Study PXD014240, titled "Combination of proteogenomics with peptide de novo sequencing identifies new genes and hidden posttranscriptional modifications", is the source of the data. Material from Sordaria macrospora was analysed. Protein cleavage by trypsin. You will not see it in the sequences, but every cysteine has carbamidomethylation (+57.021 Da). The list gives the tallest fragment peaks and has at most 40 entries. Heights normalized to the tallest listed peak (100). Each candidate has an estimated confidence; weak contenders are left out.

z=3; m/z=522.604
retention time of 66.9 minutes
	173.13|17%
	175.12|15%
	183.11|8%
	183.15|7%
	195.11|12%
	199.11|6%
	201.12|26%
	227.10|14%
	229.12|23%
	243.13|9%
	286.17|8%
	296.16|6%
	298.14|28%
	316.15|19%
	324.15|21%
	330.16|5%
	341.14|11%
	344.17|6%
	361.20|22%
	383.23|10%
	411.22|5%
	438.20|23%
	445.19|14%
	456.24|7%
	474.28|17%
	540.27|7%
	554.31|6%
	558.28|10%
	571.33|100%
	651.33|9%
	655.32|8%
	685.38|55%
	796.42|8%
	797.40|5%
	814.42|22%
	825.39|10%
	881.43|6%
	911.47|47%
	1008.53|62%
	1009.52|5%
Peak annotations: 175.12 y1 +R, 361.20 y2 +W, 474.28 y3 +L, 571.33 y4 +P, 286.17 y4(2+), 685.38 y5 +N, 814.42 y6 +E, 911.47 y7 +P, 456.24 y7(2+), 1008.53 y8 +P, 229.12 b2 +ID, 316.15 b3 +S, 558.28 b5 +LE, 655.32 b6 +P, 881.43 b8 +PE, 344.17 y2-NH3, 554.31 y4-NH3, 796.42 y6-H2O, 797.40 y6-NH3, 298.14 b3-H2O, 411.22 b4-H2O, 540.27 b5-H2O, 201.12 a2, 195.11 PP internal, 199.11 EP-CO internal, 227.10 EP internal, 243.13 LE internal, 324.15 EPP internal, 330.16 SLE internal, 341.14 PEN internal, 438.20 PPEN internal, 445.19 DSLE internal
Best match: IDSLEPPENPLWR
P(correct): 99%
Calculated monoisotopic mass: 1564.7886 Da
Explained intensity: 90%
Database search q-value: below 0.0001
Order not fixed by the main ion series: I1-D2, L4-E5